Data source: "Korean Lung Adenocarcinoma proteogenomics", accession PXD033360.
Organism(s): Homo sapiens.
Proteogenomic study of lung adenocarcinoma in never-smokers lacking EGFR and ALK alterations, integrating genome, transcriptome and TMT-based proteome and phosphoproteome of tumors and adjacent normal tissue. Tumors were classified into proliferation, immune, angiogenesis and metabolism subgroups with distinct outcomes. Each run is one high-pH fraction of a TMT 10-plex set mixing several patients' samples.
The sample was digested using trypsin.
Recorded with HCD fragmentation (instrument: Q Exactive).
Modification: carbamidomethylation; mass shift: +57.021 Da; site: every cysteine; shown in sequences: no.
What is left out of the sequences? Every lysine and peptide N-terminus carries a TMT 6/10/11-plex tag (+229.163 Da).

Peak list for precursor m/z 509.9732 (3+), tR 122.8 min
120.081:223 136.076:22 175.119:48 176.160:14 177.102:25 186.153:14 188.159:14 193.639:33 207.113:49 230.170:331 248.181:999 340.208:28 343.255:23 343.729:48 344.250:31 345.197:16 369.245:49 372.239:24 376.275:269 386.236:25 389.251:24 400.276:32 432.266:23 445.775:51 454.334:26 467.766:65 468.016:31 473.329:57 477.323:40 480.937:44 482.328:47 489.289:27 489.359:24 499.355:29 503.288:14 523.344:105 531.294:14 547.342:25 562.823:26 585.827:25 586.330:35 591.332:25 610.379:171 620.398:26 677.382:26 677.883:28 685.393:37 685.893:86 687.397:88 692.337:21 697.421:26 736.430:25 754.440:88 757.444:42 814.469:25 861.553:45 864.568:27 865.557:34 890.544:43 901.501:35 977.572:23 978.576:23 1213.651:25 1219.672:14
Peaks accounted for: 230.170 is whole tag; 376.275 is y1; 120.081 is imm F; 610.379 is y3; 523.344 is y2; 754.440 is b5-NH3; 482.328 is b2-NH3; 757.444 is y4; 901.501 is y6; 193.639 is b1^2; 499.355 is b2; 562.823 is y8-H2O^2; 697.421 is b4-NH3; 386.236 is b5^2; 814.469 is y5; 503.288 is b7^2
Best hit: RIQSGFSFK (0.99)
Modified residues: only the fixed ones
Chemical formula: C65[13C]8H116N16[15N]2O17
Precursor mass error: +0.2 ppm
Bonds covered: 8 of 8
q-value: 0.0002
Protein's organism: Homo sapiens
Observed mass: 1526.898 Da
Residues whose order the peaks leave open: none